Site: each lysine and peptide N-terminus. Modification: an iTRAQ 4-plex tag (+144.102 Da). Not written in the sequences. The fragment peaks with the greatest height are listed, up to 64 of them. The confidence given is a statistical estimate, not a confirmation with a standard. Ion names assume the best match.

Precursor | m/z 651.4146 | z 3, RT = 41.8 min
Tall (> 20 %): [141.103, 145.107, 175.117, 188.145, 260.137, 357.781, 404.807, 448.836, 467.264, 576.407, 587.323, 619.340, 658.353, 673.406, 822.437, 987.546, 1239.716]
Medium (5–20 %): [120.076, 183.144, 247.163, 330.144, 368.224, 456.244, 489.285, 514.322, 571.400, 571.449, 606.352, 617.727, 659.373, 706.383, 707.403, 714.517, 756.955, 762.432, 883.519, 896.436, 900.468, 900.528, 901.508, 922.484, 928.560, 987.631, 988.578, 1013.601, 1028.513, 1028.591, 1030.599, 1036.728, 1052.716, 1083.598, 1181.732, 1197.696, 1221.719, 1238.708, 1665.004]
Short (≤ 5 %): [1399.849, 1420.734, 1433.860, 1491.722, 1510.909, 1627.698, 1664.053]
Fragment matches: 175.117 y(1), 489.285 y(4), 673.406 y(6), 900.528 y(8), 1028.591 y(9), 1238.708 y(11), 1510.909 y(12), 714.517 b(4), 1052.716 b(7), 1665.004 b(13), 883.519 y(8)-NH3, 1221.719 y(11)-NH3, 188.145 a(1), 145.107 whole tag
Possible peptides:
1. ALIKPLQQVLANSLR (almost certain, 99%)
Mods: only the fixed ones; Formula: C83[13C]6H158N24[15N]2O22; Calculated monoisotopic mass: 1951.2186 Da; Precursor error: +1.7 ppm; Intensity explained: 20%; Species: Corchorus olitorius; Measured neutral mass: 1951.222 Da; Residues the ladder does not order: A1-I3, P5-L6, Q8-V9, L10-A11, N12-S13

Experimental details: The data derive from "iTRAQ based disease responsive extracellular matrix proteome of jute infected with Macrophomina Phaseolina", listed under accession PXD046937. The biological source of the sample is Corchorus olitorius. Recorded for this sample: run type: fraction series; material: seedling extracellular matrix; extract: CaCl2-extracted cell wall proteins; itraq mix: uninfected control (114), Macrophomina phaseolina infected 24 h (115), 48 h (116), 96 h (117); fraction: SCX fraction 6. Protein digestion was performed with trypsin. MS instrument: TripleTOF 6600.